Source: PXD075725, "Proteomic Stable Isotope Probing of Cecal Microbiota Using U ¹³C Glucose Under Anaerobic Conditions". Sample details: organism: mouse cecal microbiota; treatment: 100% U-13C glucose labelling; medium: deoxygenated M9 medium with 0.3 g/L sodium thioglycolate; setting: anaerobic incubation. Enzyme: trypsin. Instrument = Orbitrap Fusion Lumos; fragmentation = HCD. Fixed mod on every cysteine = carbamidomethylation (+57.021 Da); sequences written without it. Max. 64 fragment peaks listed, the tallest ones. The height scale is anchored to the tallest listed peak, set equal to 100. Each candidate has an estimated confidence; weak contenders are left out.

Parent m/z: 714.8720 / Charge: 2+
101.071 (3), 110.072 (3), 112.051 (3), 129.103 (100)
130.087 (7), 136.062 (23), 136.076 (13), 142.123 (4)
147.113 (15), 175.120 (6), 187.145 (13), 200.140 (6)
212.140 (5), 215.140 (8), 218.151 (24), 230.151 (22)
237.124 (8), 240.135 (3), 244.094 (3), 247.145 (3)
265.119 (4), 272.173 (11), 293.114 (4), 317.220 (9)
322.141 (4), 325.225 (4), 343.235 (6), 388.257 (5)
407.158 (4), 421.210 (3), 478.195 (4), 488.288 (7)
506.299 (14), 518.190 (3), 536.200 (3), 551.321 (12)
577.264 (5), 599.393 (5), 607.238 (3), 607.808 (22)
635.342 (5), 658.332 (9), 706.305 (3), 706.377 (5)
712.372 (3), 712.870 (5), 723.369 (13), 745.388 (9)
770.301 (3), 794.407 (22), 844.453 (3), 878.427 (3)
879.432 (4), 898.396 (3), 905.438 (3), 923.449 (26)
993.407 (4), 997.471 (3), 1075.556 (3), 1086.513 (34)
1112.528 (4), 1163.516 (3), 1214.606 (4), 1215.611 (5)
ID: LTKYEAGDYAVAK 99%
PTMs: none; Formula: C65H101N15O21; Monoisotopic mass: 1427.7296 Da; Error: -0.1 ppm; Share of listed intensity explained: 77%; Bonds covered: 11 of 12; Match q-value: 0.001; Termini: one end was not made by the enzyme; Order not shown by the fragments: G7-D8
Matched peaks: 129.103 y(1)-H2O, 130.087 y(1)-NH3, 136.076 immonium Y, 147.113 y(1), 187.145 a(2), 200.140 y(2)-H2O, 212.140 internal TK-H2O, 215.140 b(2), 218.151 y(2), 230.151 internal TK, 244.094 internal AGD, 265.119 internal YE-CO, 293.114 internal YE, 317.220 y(3), 325.225 b(3)-H2O, 343.235 b(3), 388.257 y(4), 407.158 internal AGDY, 421.210 internal KYE, 488.288 b(4)-H2O, 506.299 b(4), 551.321 y(5), 607.808 y(11) 2+, 635.342 b(5), 658.332 y(12) 2+, 706.377 b(6), 723.369 y(7), 745.388 b(7)-H2O, 794.407 y(8), 878.427 b(8), 905.438 y(9)-H2O, 923.449 y(9), 1086.513 y(10), 1112.528 b(10), 1214.606 y(11), 1215.611 y(11) 13C